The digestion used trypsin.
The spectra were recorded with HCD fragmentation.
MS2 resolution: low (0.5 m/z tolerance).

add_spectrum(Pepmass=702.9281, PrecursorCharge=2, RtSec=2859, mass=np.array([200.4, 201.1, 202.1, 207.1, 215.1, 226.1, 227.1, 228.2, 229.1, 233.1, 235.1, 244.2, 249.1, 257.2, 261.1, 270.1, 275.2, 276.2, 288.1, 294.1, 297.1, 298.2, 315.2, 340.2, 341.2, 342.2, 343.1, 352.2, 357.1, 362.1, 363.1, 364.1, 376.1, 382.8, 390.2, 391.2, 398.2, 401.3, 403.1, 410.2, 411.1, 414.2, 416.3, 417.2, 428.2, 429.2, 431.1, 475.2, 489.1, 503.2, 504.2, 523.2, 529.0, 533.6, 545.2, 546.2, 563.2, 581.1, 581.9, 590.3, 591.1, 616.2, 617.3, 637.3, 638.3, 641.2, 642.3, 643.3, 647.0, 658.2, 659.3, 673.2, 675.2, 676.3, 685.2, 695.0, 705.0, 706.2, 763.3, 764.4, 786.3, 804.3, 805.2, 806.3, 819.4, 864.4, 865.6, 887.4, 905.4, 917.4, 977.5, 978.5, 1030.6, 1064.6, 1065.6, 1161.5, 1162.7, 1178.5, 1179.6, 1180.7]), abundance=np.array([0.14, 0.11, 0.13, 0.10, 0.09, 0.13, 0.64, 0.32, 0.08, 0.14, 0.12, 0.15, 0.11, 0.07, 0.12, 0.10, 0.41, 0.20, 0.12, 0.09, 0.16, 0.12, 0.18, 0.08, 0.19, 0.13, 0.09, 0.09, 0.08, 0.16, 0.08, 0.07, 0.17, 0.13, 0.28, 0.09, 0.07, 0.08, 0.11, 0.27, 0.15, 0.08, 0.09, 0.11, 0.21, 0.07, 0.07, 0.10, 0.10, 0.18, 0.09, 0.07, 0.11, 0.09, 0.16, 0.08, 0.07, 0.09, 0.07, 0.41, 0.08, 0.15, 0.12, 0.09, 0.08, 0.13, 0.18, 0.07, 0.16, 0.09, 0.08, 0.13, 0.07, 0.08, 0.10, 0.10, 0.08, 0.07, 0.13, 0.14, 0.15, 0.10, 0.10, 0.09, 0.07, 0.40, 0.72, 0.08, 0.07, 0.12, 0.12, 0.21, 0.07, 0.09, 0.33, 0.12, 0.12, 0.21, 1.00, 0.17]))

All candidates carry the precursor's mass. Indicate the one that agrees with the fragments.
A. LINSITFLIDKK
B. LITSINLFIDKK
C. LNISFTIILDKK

Answer: A
The number of matched b and y ions is 15 for A, 8 for B and 11 for C.

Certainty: secure
Identified fragments: 227.1 is b2+, 257.2 is y2-H2O+, 275.2 is y2+, 341.2 is b3+, 390.2 is y3+, 391.2 is y3+ 13C, 410.2 is b4-H2O+, 428.2 is b4+, 429.2 is b4+ 13C, 503.2 is y4+, 523.2 is b5-H2O+, 590.3 is y10++, 616.2 is y5+, 642.3 is b6+, 643.3 is b6+ 13C, 763.3 is y6+, 864.4 is y7+, 977.5 is y8+, 1064.6 is y9+, 1178.5 is y10+